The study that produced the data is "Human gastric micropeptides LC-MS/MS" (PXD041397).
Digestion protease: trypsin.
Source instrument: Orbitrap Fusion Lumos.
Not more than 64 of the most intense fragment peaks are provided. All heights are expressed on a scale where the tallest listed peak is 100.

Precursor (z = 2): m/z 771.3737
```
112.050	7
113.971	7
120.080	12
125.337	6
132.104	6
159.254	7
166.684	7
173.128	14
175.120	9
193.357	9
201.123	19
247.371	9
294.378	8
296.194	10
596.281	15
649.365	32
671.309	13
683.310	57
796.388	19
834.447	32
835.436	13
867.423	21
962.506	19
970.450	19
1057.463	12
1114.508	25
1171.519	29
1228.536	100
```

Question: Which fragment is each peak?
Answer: y1 +R = 175.12, y6 = 596.28, y7 +S = 683.31, y8 +I = 796.39, y9 +A = 867.42, y10 +C = 970.45, y11 +S = 1057.46, y12 +G = 1114.51, y13 +G = 1171.52, y14 +G = 1228.54, y15++ +I = 671.31, b2 +IS = 201.12, b3-H2O = 296.19, a2 = 173.13

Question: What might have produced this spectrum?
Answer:
#1 ISIGGGSCAISGGYGSR (prob. 99%)

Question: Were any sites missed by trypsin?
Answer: No.

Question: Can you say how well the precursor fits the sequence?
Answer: The expected m/z is 771.3725, making the error +1.6 ppm.

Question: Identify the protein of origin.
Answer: Keratin, type II cytoskeletal 6A (KRT6A, P02538), residues 70 to 86 (other genes whose proteins hold it: 2).

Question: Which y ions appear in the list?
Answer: y1, y6, y7, y8, y9, y10, y11, y12, y13, y14 and y15.